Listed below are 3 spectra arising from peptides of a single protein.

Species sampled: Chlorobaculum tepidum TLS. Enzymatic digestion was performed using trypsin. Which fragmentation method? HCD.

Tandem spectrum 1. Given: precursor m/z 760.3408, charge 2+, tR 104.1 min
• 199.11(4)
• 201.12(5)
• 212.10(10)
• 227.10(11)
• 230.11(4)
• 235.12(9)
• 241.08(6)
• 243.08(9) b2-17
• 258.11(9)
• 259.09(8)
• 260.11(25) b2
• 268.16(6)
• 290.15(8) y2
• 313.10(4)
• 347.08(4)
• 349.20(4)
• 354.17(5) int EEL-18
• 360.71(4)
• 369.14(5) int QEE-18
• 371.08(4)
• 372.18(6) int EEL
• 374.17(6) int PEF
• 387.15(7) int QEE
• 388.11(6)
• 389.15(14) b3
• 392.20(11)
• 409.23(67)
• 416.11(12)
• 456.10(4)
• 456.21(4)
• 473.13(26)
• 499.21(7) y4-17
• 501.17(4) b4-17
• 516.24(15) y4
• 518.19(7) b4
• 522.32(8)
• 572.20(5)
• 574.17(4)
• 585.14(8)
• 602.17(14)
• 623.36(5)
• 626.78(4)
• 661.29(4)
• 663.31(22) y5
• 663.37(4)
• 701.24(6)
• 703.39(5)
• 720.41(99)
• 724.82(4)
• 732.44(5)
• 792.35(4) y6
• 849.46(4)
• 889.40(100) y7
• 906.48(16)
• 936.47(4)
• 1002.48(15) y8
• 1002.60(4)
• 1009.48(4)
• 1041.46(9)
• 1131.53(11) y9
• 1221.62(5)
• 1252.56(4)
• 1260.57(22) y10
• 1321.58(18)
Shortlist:
* MQEELPEFPEDR (confidence 0.99)

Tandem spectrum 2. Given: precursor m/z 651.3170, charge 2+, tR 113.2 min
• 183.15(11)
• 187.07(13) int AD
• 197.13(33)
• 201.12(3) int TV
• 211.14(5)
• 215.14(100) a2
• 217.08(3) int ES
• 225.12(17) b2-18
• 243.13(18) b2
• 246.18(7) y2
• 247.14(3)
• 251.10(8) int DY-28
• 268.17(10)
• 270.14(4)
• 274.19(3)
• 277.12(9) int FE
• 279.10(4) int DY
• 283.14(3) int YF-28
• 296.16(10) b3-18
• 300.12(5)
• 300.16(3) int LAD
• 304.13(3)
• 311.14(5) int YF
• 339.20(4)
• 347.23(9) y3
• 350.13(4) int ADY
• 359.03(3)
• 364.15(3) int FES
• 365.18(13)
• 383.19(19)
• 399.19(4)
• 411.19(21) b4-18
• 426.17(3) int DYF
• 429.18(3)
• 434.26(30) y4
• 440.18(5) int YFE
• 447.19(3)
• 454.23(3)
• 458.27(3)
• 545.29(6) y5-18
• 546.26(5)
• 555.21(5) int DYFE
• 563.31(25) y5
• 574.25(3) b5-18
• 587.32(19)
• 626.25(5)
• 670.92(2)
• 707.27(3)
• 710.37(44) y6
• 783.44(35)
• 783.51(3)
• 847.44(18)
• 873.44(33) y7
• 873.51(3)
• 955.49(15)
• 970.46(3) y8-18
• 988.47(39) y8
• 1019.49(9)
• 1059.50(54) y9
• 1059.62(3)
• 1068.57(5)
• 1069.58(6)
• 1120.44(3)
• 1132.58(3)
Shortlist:
* ELADYFESTVK (confidence 0.99)

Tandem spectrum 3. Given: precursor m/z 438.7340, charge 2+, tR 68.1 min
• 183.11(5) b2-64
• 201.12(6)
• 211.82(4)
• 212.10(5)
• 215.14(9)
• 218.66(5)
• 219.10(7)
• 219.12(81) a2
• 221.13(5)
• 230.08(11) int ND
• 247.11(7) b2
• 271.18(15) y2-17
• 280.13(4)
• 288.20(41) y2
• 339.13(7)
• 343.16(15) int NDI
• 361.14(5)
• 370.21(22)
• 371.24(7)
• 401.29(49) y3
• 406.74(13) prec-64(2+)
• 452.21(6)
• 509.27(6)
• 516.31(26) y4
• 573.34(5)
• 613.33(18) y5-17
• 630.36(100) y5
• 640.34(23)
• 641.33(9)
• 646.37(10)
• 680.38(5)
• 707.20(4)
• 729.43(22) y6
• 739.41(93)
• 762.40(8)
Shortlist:
* M[+15.9949]VNDILR (confidence 0.99)

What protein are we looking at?
Aspartyl/glutamyl-tRNA(Asn/Gln) amidotransferase subunit B (gatB, Q8KAE8).

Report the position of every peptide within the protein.
MQEELPEFPEDR (289-300), ELADYFESTVK (323-333), MVNDILR (464-470).

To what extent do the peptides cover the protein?
That is 30 of 475 residues, so 6%.